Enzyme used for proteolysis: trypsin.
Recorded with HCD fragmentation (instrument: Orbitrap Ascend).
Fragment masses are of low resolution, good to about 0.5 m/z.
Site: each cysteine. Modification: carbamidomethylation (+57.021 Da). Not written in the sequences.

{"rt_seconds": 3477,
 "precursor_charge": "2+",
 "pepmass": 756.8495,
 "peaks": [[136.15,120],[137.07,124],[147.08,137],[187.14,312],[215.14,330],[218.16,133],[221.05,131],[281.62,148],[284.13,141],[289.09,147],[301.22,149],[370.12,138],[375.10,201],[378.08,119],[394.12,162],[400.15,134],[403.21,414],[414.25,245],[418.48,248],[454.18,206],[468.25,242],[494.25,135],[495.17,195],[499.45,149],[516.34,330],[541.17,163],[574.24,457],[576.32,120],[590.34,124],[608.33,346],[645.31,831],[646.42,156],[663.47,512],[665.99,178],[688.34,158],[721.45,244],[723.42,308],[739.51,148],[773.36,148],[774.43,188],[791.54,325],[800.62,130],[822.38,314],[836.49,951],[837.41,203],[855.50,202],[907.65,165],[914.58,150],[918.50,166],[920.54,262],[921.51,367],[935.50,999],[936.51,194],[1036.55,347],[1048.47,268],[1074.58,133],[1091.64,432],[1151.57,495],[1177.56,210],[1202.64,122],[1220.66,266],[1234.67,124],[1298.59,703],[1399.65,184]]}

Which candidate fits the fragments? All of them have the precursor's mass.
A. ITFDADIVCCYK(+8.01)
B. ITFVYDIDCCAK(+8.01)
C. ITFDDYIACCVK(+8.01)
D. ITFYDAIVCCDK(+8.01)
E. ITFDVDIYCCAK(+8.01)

It is C, ITFDDYIACCVK(+8.01).

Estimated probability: 99%
Identified fragments: 645.31 y5 | 1298.59 y10 | 1151.57 y9 | 574.24 y4 | 921.51 y7 | 1036.55 y8 | 215.14 b2 | 187.14 a2 | 414.25 y3 | 1399.65 y11 | 646.42 y5 iso1 | 137.07 y1-H2O | 136.15 imm(Y) | 576.32 y9^2